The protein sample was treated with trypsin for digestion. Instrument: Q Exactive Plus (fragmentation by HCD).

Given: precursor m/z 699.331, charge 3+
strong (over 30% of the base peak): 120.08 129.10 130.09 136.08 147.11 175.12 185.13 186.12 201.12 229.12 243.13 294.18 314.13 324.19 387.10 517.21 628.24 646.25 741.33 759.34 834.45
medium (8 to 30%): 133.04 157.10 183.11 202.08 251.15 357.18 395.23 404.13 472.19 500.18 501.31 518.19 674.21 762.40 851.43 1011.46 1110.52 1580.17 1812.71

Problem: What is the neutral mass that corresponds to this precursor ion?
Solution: 2094.971 Da, which is the difference m/z − 1.00728 multiplied by 3.

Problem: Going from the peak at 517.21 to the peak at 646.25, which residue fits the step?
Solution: The separation is 129.04, consistent with glutamate (E) at residue mass 129.04.

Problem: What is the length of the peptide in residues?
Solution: The peptide has 17 residues.

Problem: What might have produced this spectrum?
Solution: {"QC[Carbamidomethyl]DLELINVC[Carbamidomethyl]NENSLFK": 0.99}

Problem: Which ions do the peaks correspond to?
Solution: 147.11 [y1+], 294.18 [y2+], 851.43 [y7+], 1011.46 [y8+], 1110.52 [y9+], 404.13 [b3+], 517.21 [b4+], 646.25 [b5+], 759.34 [b6+], 129.10 [y1-H2O+], 130.09 [y1-NH3+], 387.10 [b3-NH3+], 500.18 [b4-NH3+], 628.24 [b5-H2O+], 741.33 [b6-H2O+], 183.11 [SL-H2O internal], 201.12 [SL internal], 202.08 [NS internal], 229.12 [DL internal], 243.13 [LE internal], 518.19 [C[Carbamidomethyl]DLE internal], 120.08 [F immonium], 133.04 [C(cam) immonium]

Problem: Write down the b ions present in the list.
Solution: b3, b4, b5 and b6.

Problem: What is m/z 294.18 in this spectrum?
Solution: Assignment for m/z 294.18: y2+, i.e. the last 2 residues (FK), charge 1+.

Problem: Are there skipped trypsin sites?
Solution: Zero.